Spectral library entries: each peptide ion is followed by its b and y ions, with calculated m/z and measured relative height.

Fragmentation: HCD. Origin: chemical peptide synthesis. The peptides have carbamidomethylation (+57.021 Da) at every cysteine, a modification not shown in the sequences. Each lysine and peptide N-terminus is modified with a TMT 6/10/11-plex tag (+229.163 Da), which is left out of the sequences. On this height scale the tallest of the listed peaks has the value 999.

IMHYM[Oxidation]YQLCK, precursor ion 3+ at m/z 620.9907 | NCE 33
268.657 50 y2(2+)
306.180 400 b3(2+)
325.199 20 y3(2+)
343.254 90 b1
376.276 350 y1
387.712 639 b4(2+)
389.228 20 y4(2+)
461.230 999 b5(2+)
470.760 20 y5(2+)
474.295 340 b2
536.306 999 y2
542.761 300 b6(2+)
544.278 20 y6(2+)
606.791 370 b7(2+)
611.354 769 b3
625.809 10 y7(2+)
649.390 819 y3
663.333 40 b8(2+)
774.417 180 b4
777.449 300 y4
921.452 50 b5
940.512 260 y5
1084.516 20 b6
1087.548 30 y6

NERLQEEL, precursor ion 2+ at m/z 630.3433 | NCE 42
132.102 628 y1
261.145 57 y2
344.213 856 b1
371.724 171 b4(2+)
390.187 29 y3
435.753 514 b5(2+)
473.256 999 b2
500.275 856 b6(2+)
518.246 57 y4
564.796 571 b7(2+)
629.357 171 b3
742.441 314 b4
787.431 342 y6
870.500 86 b5
916.473 143 y7
999.542 57 b6

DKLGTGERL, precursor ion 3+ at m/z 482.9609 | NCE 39
132.102 150 y1
288.203 350 y2
345.197 559 b1
351.731 330 b2(2+)
408.273 270 b3(2+)
436.784 410 b4(2+)
474.267 90 y4
487.308 390 b5(2+)
515.818 689 b6(2+)
551.843 519 y8(2+)
575.315 80 y5
580.340 999 b7(2+)
632.336 270 y6
745.420 110 y7

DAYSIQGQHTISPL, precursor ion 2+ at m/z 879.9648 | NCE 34
229.155 276 y2
316.187 126 y3
345.197 448 b1
416.234 138 b2
579.298 230 b3
615.309 907 b9(2+)
665.833 999 b10(2+)
666.330 930 b4
722.375 172 b11(2+)
765.891 344 b12(2+)
779.414 609 b5
907.472 471 b6
964.494 321 b7
1092.552 884 b8

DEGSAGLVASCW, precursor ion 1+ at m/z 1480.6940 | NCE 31
345.197 120 b1
365.128 40 y2
474.240 140 b2
531.261 70 b3
618.293 200 b4
689.330 240 b5
746.352 579 b6
859.436 999 b7
958.504 849 b8
1029.541 470 b9
1116.573 190 b10
1276.604 110 b11